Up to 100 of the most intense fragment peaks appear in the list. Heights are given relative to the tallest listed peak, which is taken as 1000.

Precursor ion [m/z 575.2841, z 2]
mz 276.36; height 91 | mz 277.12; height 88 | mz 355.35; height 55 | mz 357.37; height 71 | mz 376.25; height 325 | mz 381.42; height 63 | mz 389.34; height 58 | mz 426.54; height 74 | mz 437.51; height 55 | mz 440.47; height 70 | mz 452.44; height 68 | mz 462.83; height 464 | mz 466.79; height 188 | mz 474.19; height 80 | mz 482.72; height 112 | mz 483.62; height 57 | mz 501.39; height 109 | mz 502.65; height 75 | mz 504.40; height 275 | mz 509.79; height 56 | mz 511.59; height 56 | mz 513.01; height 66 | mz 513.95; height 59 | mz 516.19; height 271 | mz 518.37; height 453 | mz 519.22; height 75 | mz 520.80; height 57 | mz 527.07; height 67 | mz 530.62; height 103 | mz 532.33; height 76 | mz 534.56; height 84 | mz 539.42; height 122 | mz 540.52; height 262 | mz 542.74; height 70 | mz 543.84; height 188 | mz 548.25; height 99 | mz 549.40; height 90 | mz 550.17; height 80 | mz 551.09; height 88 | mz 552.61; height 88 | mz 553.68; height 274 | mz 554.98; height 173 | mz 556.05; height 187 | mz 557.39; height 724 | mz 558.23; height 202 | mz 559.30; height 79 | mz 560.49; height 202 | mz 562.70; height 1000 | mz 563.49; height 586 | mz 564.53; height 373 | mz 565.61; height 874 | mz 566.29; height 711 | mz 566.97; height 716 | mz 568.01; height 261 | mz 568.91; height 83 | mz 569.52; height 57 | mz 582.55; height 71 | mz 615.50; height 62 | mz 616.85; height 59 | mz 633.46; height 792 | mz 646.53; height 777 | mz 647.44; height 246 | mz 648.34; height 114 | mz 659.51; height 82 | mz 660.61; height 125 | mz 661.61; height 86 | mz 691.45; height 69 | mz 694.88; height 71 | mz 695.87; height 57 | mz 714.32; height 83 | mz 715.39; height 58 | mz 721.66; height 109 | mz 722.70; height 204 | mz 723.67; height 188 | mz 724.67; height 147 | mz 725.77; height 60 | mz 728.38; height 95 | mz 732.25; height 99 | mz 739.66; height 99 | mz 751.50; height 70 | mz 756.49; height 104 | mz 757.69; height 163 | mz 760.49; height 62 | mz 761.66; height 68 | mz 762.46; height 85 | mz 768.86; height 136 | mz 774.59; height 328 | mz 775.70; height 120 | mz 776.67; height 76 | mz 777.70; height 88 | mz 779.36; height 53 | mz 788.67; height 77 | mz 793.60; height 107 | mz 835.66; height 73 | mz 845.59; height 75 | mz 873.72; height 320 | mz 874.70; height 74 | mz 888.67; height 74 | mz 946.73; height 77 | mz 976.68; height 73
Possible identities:
1) M(ox)EVQPPFTGK (0.99)
Chemical formula: C51H80N12O16S | Theoretical neutral mass: 1148.5536 Da | Error: +0.0 ppm | Share of listed intensity explained: 20% | Cleavages seen: 7 of 9 | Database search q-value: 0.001 | Order not fixed by the main ion series: M1-E2, G9-K10
Labelled peaks: b_3 = 376.25, y_4 = 452.44, b_4 = 504.40, y_5 = 549.40, p-H2O 2+ = 566.29, y_6 = 646.53, y_6 isotope = 647.44, y_7 = 774.59, y_7 isotope = 775.70, b_7 = 845.59, y_8 = 873.72, y_8 isotope = 874.70, b_8 = 946.73

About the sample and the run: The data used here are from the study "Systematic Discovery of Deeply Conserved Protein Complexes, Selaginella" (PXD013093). Origin (species): Selaginella moellendorffii. Sample conditions: run type: fraction series; material: green tissue; extract: native protein extract, size exclusion chromatography; fraction: SEC fraction 12. Proteins were proteolysed with trypsin. The mass spectrometer was Orbitrap Fusion Lumos. Fragments were measured at unit resolution, so match them within 0.5 m/z.